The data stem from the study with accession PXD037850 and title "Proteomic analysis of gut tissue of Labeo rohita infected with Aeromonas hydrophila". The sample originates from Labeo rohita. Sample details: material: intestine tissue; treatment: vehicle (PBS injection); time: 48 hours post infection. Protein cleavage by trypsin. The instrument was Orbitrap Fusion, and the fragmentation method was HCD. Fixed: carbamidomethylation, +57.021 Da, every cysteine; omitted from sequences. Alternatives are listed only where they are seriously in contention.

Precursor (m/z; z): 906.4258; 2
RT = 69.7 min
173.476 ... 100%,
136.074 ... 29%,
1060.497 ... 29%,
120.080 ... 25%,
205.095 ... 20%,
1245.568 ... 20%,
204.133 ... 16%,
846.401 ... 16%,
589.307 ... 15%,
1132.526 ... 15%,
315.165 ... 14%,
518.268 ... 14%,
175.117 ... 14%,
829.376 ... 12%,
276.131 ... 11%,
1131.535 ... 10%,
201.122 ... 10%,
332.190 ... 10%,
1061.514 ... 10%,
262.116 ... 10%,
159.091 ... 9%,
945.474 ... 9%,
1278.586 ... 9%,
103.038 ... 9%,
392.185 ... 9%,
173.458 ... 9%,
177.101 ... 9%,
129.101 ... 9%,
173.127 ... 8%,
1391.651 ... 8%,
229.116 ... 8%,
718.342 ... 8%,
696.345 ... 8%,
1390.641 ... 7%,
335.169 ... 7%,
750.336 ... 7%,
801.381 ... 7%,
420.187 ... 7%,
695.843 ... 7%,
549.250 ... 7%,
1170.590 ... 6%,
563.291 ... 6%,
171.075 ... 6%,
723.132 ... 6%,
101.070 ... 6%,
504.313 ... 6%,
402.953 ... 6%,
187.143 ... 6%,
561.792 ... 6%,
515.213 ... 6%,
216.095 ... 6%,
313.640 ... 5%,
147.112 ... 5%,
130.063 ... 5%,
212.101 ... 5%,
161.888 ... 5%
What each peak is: nothing assigned
Putative peptide: unidentified